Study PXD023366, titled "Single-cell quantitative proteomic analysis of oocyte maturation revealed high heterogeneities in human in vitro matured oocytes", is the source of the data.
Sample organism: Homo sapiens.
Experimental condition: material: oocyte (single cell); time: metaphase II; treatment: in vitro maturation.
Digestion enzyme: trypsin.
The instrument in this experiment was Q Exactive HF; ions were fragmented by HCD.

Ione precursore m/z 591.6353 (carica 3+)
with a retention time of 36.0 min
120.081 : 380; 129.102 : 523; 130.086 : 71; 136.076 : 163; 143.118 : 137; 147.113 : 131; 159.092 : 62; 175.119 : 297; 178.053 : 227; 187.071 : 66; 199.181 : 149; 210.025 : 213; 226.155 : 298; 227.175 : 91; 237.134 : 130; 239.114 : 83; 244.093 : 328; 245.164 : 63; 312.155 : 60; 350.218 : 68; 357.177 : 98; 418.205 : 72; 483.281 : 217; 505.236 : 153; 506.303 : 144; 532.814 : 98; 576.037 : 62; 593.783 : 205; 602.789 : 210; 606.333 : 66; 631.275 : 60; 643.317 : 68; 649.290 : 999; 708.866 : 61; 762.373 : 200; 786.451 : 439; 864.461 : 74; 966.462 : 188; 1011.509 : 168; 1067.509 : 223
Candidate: GGELLVHTGFLGSSQDR (near certain)
Formula: C76H121N23O26
Calculated mass: 1771.8853 Da
Error: -0.7 ppm
Intensity explained: 57%
Bond coverage: 11 of 16
Source protein: Type-1 angiotensin II receptor-associated protein (AGTRAP, Q6RW13)
Position in protein: 114-130
Taxon: Homo sapiens
Observed mass: 1771.884 Da
Order not fixed by the main ion series: G1-E3, L5-V6, G12-S13, Q15-D16
Fragment matches:
120.081 : 380 = F immonium; 129.102 : 523 = ?; 130.086 : 71 = ?; 136.076 : 163 = ?; 143.118 : 137 = ?; 147.113 : 131 = ?; 159.092 : 62 = ?; 175.119 : 297 = y1; 178.053 : 227 = ?; 187.071 : 66 = internal GE; 199.181 : 149 = internal LL-CO; 210.025 : 213 = ?; 226.155 : 298 = ?; 227.175 : 91 = internal LL; 237.134 : 130 = internal VH; 239.114 : 83 = internal HT; 244.093 : 328 = b3; 245.164 : 63 = ?; 312.155 : 60 = ?; 350.218 : 68 = internal LVH; 357.177 : 98 = b4; 418.205 : 72 = y3; 483.281 : 217 = ?; 505.236 : 153 = y4; 506.303 : 144 = ?; 532.814 : 98 = ?; 576.037 : 62 = ?; 593.783 : 205 = y11-H2O 2+; 602.789 : 210 = y11 2+; 606.333 : 66 = ?; 631.275 : 60 = y6-H2O; 643.317 : 68 = y12-H2O 2+; 649.290 : 999 = y6; 708.866 : 61 = y13 2+; 762.373 : 200 = y7; 786.451 : 439 = ?; 864.461 : 74 = b9; 966.462 : 188 = y9; 1011.509 : 168 = ?; 1067.509 : 223 = y10